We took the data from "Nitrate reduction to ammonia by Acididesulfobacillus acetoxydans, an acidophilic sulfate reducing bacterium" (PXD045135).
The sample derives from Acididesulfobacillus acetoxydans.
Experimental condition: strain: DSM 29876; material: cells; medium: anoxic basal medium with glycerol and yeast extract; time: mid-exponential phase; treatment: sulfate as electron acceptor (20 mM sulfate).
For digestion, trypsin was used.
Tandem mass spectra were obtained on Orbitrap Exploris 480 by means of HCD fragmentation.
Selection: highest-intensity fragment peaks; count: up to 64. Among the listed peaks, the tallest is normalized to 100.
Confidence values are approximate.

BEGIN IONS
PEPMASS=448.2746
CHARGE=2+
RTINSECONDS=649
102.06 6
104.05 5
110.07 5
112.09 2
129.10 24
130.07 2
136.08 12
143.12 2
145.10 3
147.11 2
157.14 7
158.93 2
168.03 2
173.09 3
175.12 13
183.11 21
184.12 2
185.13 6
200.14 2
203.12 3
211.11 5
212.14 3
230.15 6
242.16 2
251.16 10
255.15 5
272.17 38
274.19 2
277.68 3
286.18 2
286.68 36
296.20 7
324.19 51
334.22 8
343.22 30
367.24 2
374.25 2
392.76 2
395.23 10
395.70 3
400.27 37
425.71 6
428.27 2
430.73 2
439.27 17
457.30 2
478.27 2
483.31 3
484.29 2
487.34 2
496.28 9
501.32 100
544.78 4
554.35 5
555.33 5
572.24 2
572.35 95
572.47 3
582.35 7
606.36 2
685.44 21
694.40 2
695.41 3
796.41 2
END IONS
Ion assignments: {"y1 +R": 175.12, "y2 +P": 272.17, "y3 +K": 400.27, "y4 +T": 501.32, "y4²⁺": 251.16, "y5 +A": 572.35, "y5²⁺": 286.68, "y6 +L": 685.44, "y6²⁺": 343.22, "y7²⁺ +V": 392.76, "b2 +[-17.0265]-QV": 211.11, "b3 +L": 324.19, "b4 +A": 395.23, "b5 +T": 496.28, "y2-NH3": 255.15, "y4-H2O": 483.31, "y4-NH3": 484.29, "y4-H2O²⁺": 242.16, "y5-H2O": 554.35, "y5-NH3": 555.33, "y5-H2O²⁺": 277.68, "y6-H2O²⁺": 334.22, "b5-H2O": 478.27, "b6-H2O": 606.36, "a2": 183.11, "a3": 296.20, "a4": 367.24, "prec-H2O²⁺": 439.27, "internal AT-CO": 145.10, "internal LA-CO": 157.14, "internal AT": 173.09, "internal LA": 185.13, "internal TK-H2O": 212.14, "internal TK": 230.15, "imm(R-NH3)": 112.09}
Shortlist:
  [-17.0265]-QVLATKPR - 0.99
PTMs: cyclisation to pyroglutamate on the N-terminus | Calculated monoisotopic mass: 894.5287 Da | Explained intensity: 83% | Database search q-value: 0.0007 | Protein match: Uncharacterized ArCR, COG2043 (DEACI_1328, A0A8S0Y2D8) | Order taken from the database: none